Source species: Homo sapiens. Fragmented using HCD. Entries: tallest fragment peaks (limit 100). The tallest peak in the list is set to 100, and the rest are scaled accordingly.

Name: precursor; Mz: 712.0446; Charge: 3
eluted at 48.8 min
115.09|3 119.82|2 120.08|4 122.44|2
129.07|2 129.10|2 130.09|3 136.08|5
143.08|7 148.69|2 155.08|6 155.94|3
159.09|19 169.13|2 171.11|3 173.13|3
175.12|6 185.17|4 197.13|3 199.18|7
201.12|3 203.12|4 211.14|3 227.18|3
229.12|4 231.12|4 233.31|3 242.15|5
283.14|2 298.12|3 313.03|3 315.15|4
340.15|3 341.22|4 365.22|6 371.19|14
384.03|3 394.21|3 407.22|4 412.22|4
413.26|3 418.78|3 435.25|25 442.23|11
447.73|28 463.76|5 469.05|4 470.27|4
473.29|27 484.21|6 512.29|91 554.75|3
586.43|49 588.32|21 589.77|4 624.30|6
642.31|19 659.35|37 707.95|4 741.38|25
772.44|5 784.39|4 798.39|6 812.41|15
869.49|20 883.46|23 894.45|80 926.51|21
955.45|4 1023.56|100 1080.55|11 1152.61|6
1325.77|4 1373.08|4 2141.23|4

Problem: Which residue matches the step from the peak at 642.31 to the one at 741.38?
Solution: The spacing comes out at 99.07. That corresponds to valine (V), residue mass 99.07.

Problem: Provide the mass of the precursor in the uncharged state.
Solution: 2133.112 Da, found by subtracting 1.00728 from the m/z and multiplying the difference by 3.

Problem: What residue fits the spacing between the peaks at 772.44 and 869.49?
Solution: The gap is 97.05, which matches proline (P), residue mass 97.05.

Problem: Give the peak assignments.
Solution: 175.12 (y1 +R), 473.29 (y5), 588.32 (y6 +D), 659.35 (y7 +A), 772.44 (y8 +L), 869.49 (y9 +P), 435.25 (y9^2+), 926.51 (y10 +G), 463.76 (y10^2+), 1023.56 (y11 +P), 512.29 (y11^2+), 1152.61 (y12 +E), 143.08 (b2 +AA), 642.31 (b7), 741.38 (b8 +V), 883.46 (b10 +AA), 624.30 (b7-H2O), 115.09 (a2), 129.07 (int GA), 155.08 (int PG), 171.11 (int VA), 201.12 (int VE-CO), 211.14 (int PL), 229.12 (int VE), 242.15 (int GAL), 341.22 (int GALV), 365.22 (int PGPL), 371.19 (int EGAL)

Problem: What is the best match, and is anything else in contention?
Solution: AAEEGALVAAVEPGPLADGAAVR, 99%

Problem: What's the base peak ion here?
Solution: Peak m/z 1023.56 -> y11: the last 11 residues (PGPLADGAAVR), charge 1+.

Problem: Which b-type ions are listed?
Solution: b2, b7, b8 and b10.